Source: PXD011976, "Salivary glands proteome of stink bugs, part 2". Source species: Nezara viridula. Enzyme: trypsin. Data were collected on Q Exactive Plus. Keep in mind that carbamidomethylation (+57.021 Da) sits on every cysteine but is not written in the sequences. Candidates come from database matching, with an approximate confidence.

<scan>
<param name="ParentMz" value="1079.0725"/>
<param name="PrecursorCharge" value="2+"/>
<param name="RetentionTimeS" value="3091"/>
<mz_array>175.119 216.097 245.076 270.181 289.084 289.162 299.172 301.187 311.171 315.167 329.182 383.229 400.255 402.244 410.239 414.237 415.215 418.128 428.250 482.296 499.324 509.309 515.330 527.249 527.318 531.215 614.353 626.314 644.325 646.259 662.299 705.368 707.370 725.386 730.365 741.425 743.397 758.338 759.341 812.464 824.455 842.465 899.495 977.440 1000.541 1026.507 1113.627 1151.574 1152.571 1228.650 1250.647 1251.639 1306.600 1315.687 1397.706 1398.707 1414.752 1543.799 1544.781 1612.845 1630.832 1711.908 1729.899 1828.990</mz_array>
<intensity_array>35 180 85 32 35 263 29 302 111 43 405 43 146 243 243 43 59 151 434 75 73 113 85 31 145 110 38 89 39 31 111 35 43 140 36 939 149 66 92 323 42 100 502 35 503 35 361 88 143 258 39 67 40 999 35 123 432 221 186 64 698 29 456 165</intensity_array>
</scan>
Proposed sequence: SAGIVVSEVSDLTSAPEILGGR [confident]
Modified residues: none
Molecular formula: C92H157N25O34
Precursor error: -0.9 ppm
Bonds covered: 17 of 21
Source protein: Bifunctional purine biosynthesis protein ATIC (NEZAVI_LOCUS11841, A0A9P0MQ80)
Species: Nezara viridula
What each peak is:
  175.119 y1
  289.162 y3
  402.244 y4
  515.330 y5
  741.425 y7
  812.464 y8
  899.495 y9
  1000.541 y10
  1113.627 y11
  1228.650 y12
  1315.687 y13
  1414.752 y14
  1543.799 y15
  1630.832 y16
  1729.899 y17
  216.097 b3
  329.182 b4
  428.250 b5
  527.318 b6
  614.353 b7
  743.397 b8
  842.465 b9
  311.171 b4-H2O
  410.239 b5-H2O
  509.309 b6-H2O
  725.386 b8-H2O
  824.455 b9-H2O
  1026.507 b11-H2O
  1398.707 b15-H2O
  301.187 a4
  400.255 a5
  499.324 a6
  270.181 int(GIV)